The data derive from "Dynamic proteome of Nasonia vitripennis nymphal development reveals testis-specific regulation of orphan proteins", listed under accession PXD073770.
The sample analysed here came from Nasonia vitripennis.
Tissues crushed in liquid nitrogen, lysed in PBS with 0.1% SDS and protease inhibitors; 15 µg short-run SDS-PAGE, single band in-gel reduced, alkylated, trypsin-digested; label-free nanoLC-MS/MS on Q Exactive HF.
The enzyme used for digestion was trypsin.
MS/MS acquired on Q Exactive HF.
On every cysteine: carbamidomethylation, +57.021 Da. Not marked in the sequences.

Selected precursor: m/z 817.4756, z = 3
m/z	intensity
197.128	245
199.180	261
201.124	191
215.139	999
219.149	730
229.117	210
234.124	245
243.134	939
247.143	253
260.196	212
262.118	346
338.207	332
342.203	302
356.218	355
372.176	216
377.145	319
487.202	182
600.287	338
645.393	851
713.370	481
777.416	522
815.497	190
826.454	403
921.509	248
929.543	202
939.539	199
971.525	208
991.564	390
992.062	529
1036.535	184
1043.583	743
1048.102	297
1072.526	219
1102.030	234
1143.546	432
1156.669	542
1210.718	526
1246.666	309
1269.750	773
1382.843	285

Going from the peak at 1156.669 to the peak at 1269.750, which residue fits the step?
A residue mass of 113.084, that of leucine or isoleucine (L/I), matches the observed gap of 113.081.

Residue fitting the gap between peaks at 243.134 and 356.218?
The gap amounts to 113.084; the matching residue is leucine or isoleucine (L/I) at residue mass 113.084.

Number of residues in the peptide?
Residue count: 22.

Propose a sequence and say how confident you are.
ELLLDLEELILINNGLPSSVKK (prob. 99%)

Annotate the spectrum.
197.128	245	?
199.180	261	?
201.124	191	LD-CO internal
215.139	999	a2
219.149	730	?
229.117	210	LD internal
234.124	245	?
243.134	939	b2
247.143	253	?
260.196	212	?
262.118	346	?
338.207	332	b3-H2O
342.203	302	LLD internal
356.218	355	b3
372.176	216	LEE internal
377.145	319	?
487.202	182	DLEE internal
600.287	338	?
645.393	851	y6
713.370	481	?
777.416	522	?
815.497	190	y8
826.454	403	b7
921.509	248	?
929.543	202	y9
939.539	199	?
971.525	208	?
991.564	390	y18 2+
992.062	529	y18 2+ isotope
1036.535	184	?
1043.583	743	y10
1048.102	297	y19 2+
1072.526	219	?
1102.030	234	?
1143.546	432	?
1156.669	542	y11
1210.718	526	?
1246.666	309	?
1269.750	773	y12
1382.843	285	y13

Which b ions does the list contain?
b2, b3 and b7.